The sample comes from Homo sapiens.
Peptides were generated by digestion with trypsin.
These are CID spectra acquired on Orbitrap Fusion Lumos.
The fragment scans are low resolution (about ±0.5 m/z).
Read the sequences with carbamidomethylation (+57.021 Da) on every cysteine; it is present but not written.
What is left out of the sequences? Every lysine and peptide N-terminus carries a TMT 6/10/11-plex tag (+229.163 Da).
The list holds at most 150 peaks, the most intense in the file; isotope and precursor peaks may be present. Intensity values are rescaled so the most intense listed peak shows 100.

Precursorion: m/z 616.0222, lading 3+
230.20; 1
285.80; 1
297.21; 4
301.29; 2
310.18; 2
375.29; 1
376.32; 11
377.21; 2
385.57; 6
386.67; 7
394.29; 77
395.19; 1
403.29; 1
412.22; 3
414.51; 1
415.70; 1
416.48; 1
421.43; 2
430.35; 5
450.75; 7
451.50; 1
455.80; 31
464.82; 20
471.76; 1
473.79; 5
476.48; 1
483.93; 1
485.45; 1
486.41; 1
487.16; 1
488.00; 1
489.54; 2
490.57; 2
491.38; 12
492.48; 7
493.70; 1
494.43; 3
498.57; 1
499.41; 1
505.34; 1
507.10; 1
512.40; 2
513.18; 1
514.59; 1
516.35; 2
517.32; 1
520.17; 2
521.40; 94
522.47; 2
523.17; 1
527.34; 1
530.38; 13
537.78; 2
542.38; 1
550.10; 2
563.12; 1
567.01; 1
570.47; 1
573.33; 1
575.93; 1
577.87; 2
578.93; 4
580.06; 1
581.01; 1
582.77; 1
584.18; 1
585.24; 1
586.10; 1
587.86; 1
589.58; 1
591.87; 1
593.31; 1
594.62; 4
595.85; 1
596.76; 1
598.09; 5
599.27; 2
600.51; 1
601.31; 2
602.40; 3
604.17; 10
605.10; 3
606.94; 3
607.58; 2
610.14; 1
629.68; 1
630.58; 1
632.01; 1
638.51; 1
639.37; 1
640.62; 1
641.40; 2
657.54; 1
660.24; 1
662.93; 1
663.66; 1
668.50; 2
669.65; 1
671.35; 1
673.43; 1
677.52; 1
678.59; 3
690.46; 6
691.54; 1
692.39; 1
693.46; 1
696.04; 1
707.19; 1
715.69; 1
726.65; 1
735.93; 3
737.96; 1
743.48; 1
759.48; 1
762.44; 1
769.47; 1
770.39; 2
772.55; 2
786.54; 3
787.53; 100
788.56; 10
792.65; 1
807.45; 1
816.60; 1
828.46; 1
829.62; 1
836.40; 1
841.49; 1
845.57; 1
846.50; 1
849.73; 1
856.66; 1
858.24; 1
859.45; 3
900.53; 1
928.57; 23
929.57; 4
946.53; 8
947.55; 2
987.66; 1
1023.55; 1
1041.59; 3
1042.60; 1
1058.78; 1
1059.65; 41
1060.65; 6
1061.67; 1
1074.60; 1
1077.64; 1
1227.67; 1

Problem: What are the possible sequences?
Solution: ALINMSSLPAQDK
Estimated confidence: confident
Close rivals: none in contention

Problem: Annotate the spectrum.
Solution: y1 (376.32), y2 (491.38), y4 (690.46), y5 (787.53), y5^2+ (394.29), y6^2+ (450.75), y7^2+ (494.43), y8^2+ (537.78), b1 (301.29), b4 (641.40), b5 (772.55), b6 (859.45), b6^2+ (430.35), b7 (946.53), b7^2+ (473.79), b8 (1059.65), b8^2+ (530.38), b9^2+ (578.93), b11^2+ (678.59), b12^2+ (735.93), y3-NH3 (602.40), y5-NH3 (770.39), b7-H2O (928.57), b7-H2O^2+ (464.82), b8-H2O (1041.59), b8-H2O^2+ (521.40), y1 isotope (377.21), y4 isotope (691.54), y5 isotope (788.56), b7 isotope (947.55), b8-H2O isotope (1042.60), b8 isotope (1060.65)

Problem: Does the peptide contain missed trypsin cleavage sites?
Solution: It has none.

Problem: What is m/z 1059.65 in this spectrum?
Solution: At m/z 1059.65: b8, corresponding to the first 8 residues (ALINMSSL), charge 1+.

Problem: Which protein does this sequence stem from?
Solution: Nuclear cap-binding protein subunit 3 (NCBP3, Q53F19), residues 174 to 186.